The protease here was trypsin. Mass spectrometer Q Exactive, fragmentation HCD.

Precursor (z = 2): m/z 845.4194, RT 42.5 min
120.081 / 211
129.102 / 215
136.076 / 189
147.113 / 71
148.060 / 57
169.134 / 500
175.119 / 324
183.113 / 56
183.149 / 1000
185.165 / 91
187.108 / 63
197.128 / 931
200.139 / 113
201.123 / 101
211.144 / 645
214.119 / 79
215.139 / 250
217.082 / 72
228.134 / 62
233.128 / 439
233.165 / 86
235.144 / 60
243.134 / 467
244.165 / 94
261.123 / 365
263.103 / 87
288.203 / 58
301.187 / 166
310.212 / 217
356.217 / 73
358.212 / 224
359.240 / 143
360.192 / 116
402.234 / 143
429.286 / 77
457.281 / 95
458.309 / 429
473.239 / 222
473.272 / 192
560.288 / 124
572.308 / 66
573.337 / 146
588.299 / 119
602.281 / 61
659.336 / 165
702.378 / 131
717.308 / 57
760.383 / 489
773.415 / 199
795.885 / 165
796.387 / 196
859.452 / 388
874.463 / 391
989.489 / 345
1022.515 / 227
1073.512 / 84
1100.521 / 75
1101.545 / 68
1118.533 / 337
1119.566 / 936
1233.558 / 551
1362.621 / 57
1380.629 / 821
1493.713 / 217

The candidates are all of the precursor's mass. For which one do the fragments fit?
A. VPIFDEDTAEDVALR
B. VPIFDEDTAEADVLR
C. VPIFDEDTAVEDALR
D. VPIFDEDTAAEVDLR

Select A (VPIFDEDTAEDVALR). Matched b and y ions by option: 18 for A, 16 for B, 16 for C and 15 for D.

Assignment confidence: 99%
Peak annotations:
* 175.119 = y1
* 288.203 = y2
* 359.240 = y3
* 458.309 = y4
* 573.337 = y5
* 702.378 = y6
* 773.415 = y7
* 874.463 = y8
* 989.489 = y9
* 1118.533 = y10
* 1233.558 = y11
* 1380.629 = y12
* 1493.713 = y13
* 795.885 = y14++
* 197.128 = b2
* 310.212 = b3
* 457.281 = b4
* 572.308 = b5
* 1100.521 = y10-H2O
* 1362.621 = y12-H2O
* 169.134 = a2
* 429.286 = a4
* 183.149 = internal PI-CO
* 211.144 = internal PI
* 217.082 = internal DT
* 263.103 = internal FD
* 358.212 = internal PIF
* 473.239 = internal PIFD
* 602.281 = internal PIFDE
* 717.308 = internal PIFDED
* 120.081 = F immonium
* 796.387 = y14++ M+1